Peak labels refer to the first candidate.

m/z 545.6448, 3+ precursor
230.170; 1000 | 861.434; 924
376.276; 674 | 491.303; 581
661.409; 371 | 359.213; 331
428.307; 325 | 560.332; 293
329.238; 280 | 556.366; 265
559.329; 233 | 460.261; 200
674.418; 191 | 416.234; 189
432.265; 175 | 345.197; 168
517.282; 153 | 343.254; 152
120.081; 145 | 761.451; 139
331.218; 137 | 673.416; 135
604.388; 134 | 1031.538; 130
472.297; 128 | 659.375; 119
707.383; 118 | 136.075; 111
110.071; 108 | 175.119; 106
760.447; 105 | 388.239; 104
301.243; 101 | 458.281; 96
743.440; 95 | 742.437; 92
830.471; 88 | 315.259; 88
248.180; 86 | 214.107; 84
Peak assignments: y(1)+ at 376.276, y(2)+ at 491.303, y(3)+ at 604.388, y(4)+ at 661.409, b(1)+ at 329.238, b(2)+ at 428.307, b(3)+ at 556.366, b(4)+ at 659.375, b(6)+ at 861.434, b(8)+ at 1031.538, a(1)+ at 301.243, tag ion at 230.170
Peptide call: [+229.1629]-VVQCSDLGLDK[+229.1629], high, 99%
Modifications: a TMT 6/10/11-plex tag on the N-terminus and a TMT 6/10/11-plex tag on K11
Molecular formula: C65[13C]8H125N15[15N]2O22S
Matched intensity: 55%
Bonds covered: 9 of 10
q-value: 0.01
Order not fixed by the main ion series: S5-D6

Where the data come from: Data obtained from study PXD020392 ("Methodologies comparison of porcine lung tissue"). Organism(s): Sus scrofa domesticus. Conditions of this sample: material: lung tissue; tmt mix: control and hydrogen sulfide inhalation lung samples; fraction: fraction 4. enzyme=trypsin. Instrument used: Orbitrap Fusion Lumos. Fragmentation used: HCD.